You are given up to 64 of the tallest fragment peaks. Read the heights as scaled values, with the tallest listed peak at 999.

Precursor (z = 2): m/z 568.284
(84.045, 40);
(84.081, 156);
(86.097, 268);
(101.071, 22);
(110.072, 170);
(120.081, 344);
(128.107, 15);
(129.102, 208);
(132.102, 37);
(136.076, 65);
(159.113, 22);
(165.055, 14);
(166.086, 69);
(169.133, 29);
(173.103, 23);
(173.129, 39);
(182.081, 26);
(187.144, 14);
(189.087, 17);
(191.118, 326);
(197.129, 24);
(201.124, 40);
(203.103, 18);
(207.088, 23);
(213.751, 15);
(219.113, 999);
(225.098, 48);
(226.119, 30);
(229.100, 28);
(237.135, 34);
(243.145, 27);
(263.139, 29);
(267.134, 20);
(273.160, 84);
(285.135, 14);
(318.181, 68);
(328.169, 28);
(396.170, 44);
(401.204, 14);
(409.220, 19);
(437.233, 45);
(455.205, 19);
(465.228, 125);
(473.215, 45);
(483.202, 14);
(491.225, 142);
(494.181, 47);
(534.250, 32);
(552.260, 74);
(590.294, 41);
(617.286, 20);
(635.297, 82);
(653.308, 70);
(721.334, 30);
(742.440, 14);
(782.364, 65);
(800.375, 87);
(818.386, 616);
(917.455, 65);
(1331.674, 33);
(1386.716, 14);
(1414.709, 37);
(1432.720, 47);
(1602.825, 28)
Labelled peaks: y1+ +F 166.086, y2+ +T 267.134, y4+ +HS 491.225, y5+ +V 590.294, y6+ +M 721.334, y7+ +P 818.386, y8+ +V 917.455, b2+ +FA 219.113, b3+ +V 318.181, y4-H2O+ 473.215, y7-H2O+ 800.375, a2+ 191.118, internal VP-CO 169.133, internal ST 189.087, internal VP 197.129, internal HS-H2O 207.088, internal HS 225.098, internal PM 229.100, internal VH 237.135, internal VPM 328.169, internal MVHS 455.205, internal PMVH 465.228, internal PMVHS 552.260, internal PMVHST 653.308, Imm-H 110.072, Imm-F 120.081
Possible sequences:
1. FAVPMVHSTF, 99%
Mods: none | Calculated mass: 1134.5532 Da | Bond coverage: 7 of 9 | Protein's organism: Homo sapiens | Observed mass: 1134.553 Da | Residues whose order the peaks leave open: F1-A2, H7-S8

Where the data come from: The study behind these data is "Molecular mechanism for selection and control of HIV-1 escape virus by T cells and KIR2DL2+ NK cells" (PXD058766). The study's record names Homo sapiens and Human immunodeficiency virus 1. The sample: strain: CD4.221-C*12:02; material: B lymphoblastoid cells; treatment: HIV-1 NL4-3 PolV472A infection; genotype: virus Pol V472A mutant; time: 3 days post infection; extract: HLA class I peptides (W6/32 immunoprecipitation); fraction: even fraction pool. No protease was used to prepare these peptides. Spectra were acquired on Q Exactive HF.